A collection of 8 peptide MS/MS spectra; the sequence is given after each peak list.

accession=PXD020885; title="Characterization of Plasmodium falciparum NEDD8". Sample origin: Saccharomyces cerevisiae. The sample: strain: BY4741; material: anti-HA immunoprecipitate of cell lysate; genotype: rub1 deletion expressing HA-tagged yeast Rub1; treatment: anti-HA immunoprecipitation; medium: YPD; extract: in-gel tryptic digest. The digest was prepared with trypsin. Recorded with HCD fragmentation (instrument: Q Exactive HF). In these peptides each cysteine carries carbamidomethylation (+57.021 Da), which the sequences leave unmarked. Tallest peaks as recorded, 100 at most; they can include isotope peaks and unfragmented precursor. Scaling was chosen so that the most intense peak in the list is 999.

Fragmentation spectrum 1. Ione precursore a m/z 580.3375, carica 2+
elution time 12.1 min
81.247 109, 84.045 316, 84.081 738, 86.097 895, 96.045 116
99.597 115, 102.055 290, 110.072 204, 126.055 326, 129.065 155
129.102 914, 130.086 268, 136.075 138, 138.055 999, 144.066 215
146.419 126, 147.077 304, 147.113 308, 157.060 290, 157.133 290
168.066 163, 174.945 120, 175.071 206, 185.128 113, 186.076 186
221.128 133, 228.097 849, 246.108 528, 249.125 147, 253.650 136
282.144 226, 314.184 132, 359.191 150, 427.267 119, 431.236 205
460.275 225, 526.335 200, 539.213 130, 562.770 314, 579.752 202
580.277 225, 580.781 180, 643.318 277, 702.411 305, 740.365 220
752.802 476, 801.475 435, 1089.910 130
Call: SSAIVNKAIEK - 0.99
Precursor error: -0.3 ppm; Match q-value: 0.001
Interpreted peaks: 84.045 is immonium E-H2O; 84.081 is immonium K-NH3; 86.097 is immonium L/I; 102.055 is immonium E; 129.102 is y1-H2O; 130.086 is y1-NH3; 147.077 is a2; 147.113 is y1; 157.060 is b2-H2O; 175.071 is b2; 228.097 is b3-H2O; 246.108 is b3; 314.184 is int NKA; 359.191 is b4; 427.267 is int NKAI; 460.275 is y4; 702.411 is y6; 801.475 is y7

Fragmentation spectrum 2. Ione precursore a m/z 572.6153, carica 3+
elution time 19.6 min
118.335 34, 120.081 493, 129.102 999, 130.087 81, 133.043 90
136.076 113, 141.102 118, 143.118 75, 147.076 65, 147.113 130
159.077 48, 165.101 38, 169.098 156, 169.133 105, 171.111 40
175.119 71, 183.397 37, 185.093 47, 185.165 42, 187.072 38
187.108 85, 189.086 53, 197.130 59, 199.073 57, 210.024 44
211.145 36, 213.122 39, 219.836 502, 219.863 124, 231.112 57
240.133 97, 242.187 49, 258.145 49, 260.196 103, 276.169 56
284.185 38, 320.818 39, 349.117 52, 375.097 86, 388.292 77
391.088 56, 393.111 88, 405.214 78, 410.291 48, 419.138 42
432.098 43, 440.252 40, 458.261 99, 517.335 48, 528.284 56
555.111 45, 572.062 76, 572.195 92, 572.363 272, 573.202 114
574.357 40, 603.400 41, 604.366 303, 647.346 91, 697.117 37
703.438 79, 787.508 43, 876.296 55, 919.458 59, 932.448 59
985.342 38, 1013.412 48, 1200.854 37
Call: FKEFCDDAVSEKLK - 0.99
Precursor error: +0.3 ppm; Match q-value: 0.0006
Interpreted peaks: 120.081 is immonium F; 129.102 is y1-H2O; 130.087 is y1-NH3; 133.043 is immonium C(cam); 147.113 is y1; 240.133 is int AVS-H2O; 242.187 is y2-H2O; 258.145 is int AVS; 260.196 is y2; 276.169 is b2; 388.292 is y3; 405.214 is b3; 458.261 is int SEKL; 517.335 is y4; 604.366 is y5; 703.438 is y6; 1013.412 is b8

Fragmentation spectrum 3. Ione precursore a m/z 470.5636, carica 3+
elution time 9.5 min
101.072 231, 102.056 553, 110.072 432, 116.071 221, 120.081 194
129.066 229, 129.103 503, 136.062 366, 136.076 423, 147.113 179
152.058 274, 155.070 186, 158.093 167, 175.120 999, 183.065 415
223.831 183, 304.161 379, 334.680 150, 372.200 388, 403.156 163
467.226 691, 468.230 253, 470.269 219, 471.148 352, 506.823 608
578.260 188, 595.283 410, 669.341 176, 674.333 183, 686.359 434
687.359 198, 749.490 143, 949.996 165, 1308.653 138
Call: TNRISNEQYER - 0.99
Precursor error: -0.4 ppm; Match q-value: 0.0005
Interpreted peaks: 101.072 is immonium Q; 102.056 is immonium E; 136.076 is immonium Y; 158.093 is y1-NH3; 175.120 is y1; 304.161 is y2; 334.680 is b6-H2O++; 372.200 is b3; 467.226 is y3; 468.230 is y3 M+1; 578.260 is y4-NH3; 595.283 is y4; 669.341 is b6-NH3; 686.359 is b6; 687.359 is b6 M+1

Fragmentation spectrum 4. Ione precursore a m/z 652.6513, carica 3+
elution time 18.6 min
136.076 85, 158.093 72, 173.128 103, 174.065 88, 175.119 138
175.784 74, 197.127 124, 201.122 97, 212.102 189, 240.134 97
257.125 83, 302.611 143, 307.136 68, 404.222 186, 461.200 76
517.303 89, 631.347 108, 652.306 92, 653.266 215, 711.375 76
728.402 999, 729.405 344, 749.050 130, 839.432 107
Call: [Gln->pyro-Glu]-QKENENSSSIQPNLSAAR - 0.90
Precursor error: -1.2 ppm; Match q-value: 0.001
Interpreted peaks: 158.093 is y1-NH3; 173.128 is int SI-CO; 175.119 is y1; 201.122 is int SI; 212.102 is int PN; 240.134 is b2; 404.222 is y4; 517.303 is y5; 631.347 is y6; 711.375 is y7-NH3; 728.402 is y7; 729.405 is y7 M+1; 839.432 is y8-NH3

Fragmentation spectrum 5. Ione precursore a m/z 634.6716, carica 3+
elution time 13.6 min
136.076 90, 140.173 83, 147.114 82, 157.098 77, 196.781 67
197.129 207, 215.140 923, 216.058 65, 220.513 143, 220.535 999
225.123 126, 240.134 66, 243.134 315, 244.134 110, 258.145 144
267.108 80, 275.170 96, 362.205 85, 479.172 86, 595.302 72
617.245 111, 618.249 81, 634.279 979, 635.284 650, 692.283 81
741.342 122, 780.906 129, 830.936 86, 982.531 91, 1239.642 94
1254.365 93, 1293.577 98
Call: ELVPSHEKLKESYSQK - 0.99
Precursor error: +1.9 ppm; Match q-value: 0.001
Interpreted peaks: 136.076 is immonium Y; 147.114 is y1; 197.129 is int VP; 215.140 is a2; 225.123 is b2-H2O; 243.134 is b2; 258.145 is y2-NH3; 267.108 is int HE; 275.170 is y2; 362.205 is y3; 741.342 is y6; 780.906 is y13++; 982.531 is y8; 1239.642 is y10

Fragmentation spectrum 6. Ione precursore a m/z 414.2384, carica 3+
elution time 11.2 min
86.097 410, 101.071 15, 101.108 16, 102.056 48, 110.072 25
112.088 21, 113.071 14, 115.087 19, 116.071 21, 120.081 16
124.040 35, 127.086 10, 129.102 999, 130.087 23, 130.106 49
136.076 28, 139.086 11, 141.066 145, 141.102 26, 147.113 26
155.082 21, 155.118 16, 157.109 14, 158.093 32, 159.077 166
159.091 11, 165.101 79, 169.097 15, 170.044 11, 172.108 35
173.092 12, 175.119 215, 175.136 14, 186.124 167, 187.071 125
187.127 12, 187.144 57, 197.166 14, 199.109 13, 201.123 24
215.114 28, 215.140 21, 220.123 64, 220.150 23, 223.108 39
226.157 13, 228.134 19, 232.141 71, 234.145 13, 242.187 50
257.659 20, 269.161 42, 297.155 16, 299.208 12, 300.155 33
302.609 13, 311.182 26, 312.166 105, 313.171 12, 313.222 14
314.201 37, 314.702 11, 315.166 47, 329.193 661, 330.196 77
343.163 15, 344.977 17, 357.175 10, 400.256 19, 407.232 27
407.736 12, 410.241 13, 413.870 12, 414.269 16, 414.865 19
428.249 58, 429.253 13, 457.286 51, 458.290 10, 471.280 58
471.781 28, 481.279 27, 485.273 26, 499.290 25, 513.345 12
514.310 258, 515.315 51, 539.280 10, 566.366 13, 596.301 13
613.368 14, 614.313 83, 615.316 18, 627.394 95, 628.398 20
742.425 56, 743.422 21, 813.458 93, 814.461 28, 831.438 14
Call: GELKADIGKPGR - 0.99
Precursor error: -0.1 ppm; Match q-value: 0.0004
Interpreted peaks: 86.097 is immonium L/I; 101.108 is immonium K; 102.056 is immonium E; 112.088 is immonium R-NH3; 127.086 is int PG-CO; 155.082 is int PG; 157.109 is y1-H2O; 158.093 is y1-NH3; 159.077 is a2; 165.101 is y3++; 175.119 is y1; 186.124 is int GK; 187.071 is b2; 187.127 is int GK M+1; 215.114 is y2-NH3; 226.157 is int KP; 232.141 is y2; 242.187 is int LK; 257.659 is y5++; 299.208 is int IGK; 300.155 is b3; 311.182 is y3-H2O; 312.166 is y3-NH3; 313.171 is y3-NH3 M+1; 313.222 is int LKA; 314.201 is y6++; 314.702 is y6++ M+1; 315.166 is int KAD; 329.193 is y3; 330.196 is y3 M+1; 357.175 is int ADIG; 400.256 is a4; 407.232 is y8++; 407.736 is y8++ M+1; 410.241 is b4-H2O; 428.249 is b4; 429.253 is b4 M+1; 457.286 is y4; 458.290 is y4 M+1; 471.280 is y9++; 471.781 is y9++ M+1; 481.279 is b5-H2O; 499.290 is b5; 514.310 is y5; 515.315 is y5 M+1; 596.301 is b6-H2O; 614.313 is b6; 615.316 is b6 M+1; 627.394 is y6; 628.398 is y6 M+1; 742.425 is y7; 743.422 is y7 M+1; 813.458 is y8; 814.461 is y8 M+1

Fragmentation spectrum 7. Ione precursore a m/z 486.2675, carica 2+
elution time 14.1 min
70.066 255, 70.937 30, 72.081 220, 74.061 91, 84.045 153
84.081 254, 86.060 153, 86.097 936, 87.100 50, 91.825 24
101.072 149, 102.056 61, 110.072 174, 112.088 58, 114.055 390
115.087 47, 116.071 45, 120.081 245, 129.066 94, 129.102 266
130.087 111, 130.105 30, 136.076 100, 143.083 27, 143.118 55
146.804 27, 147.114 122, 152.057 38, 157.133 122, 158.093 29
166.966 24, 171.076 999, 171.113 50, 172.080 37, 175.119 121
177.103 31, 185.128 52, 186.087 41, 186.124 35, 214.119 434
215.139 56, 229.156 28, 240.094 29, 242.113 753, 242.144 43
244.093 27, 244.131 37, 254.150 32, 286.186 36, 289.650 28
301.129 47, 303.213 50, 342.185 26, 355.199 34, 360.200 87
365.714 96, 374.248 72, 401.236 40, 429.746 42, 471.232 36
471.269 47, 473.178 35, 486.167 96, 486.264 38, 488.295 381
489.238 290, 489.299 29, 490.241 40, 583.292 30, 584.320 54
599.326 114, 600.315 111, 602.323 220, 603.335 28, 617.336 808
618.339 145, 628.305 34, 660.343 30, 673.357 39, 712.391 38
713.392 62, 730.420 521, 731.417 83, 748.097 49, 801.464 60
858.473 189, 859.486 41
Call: [Acetyl]-AGAIENARK - 0.99
Precursor error: +0.9 ppm; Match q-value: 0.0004
Interpreted peaks: 84.045 is immonium E-H2O; 84.081 is immonium K-NH3; 86.060 is a1; 86.097 is immonium L/I; 87.100 is immonium L/I M+1; 101.072 is int GA-CO; 102.056 is immonium E; 112.088 is immonium R-NH3; 114.055 is b1; 129.066 is int GA; 129.102 is y1-H2O; 130.087 is y1-NH3; 130.105 is y1-H2O M+1; 143.083 is a2; 147.114 is y1; 157.133 is int AI-CO; 158.093 is int NA-CO; 171.076 is b2; 172.080 is b2 M+1; 185.128 is int AI; 186.087 is int NA; 214.119 is a3; 242.113 is b3; 244.093 is int EN; 286.186 is y2-NH3; 303.213 is y2; 355.199 is b4; 365.714 is y6++; 374.248 is y3; 401.236 is y7++; 429.746 is y8++; 471.232 is int ENAR; 471.269 is y4-NH3; 486.264 is p++; 488.295 is y4; 489.299 is y4 M+1; 599.326 is y5-H2O; 600.315 is y5-NH3; 617.336 is y5; 618.339 is y5 M+1; 713.392 is y6-NH3; 730.420 is y6; 731.417 is y6 M+1; 801.464 is y7; 858.473 is y8

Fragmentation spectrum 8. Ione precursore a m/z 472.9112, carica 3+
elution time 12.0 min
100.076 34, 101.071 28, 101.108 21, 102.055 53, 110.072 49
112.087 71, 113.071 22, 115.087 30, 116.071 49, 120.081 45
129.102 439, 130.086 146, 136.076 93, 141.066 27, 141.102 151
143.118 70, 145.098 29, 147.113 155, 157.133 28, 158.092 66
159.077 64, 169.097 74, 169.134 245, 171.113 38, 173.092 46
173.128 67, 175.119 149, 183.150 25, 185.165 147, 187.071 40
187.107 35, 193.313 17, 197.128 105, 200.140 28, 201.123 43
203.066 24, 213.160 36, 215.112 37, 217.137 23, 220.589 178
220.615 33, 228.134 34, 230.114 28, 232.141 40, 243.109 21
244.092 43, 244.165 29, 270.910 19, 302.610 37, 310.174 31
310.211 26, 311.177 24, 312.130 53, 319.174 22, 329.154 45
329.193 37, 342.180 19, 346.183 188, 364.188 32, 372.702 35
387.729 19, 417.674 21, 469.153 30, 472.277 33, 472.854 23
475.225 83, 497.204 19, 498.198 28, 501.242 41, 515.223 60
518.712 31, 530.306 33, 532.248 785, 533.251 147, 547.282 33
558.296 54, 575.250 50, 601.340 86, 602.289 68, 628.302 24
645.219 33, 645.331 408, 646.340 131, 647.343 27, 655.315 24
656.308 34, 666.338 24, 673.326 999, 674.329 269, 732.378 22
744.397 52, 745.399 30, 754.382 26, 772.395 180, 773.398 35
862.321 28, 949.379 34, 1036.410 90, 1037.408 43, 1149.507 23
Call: ATRTQDVLGENGR - 0.99
Precursor error: +0.0 ppm; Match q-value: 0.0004
Interpreted peaks: 101.071 is immonium Q; 102.055 is immonium E; 112.087 is immonium R-NH3; 143.118 is int LG-CO; 145.098 is a2; 158.092 is y1-NH3; 159.077 is int GE-CO; 171.113 is int LG; 173.092 is b2; 175.119 is y1; 185.165 is int VL-CO; 187.071 is int GE; 213.160 is int VL; 215.112 is y2-NH3; 230.114 is int TQ; 232.141 is y2; 244.092 is int QD; 329.154 is y3-NH3; 329.193 is b3; 346.183 is y3; 364.188 is y7-NH3++; 372.702 is y7++; 475.225 is y4; 501.242 is int RTQD; 515.223 is y5-NH3; 530.306 is a5; 532.248 is y5; 533.251 is y5 M+1; 558.296 is b5; 628.302 is y6-NH3; 645.331 is y6; 646.340 is y6 M+1; 647.343 is y6 M+2; 655.315 is b6-H2O; 673.326 is b6; 674.329 is b6 M+1; 744.397 is y7; 745.399 is y7 M+1; 754.382 is b7-H2O; 772.395 is b7; 773.398 is b7 M+1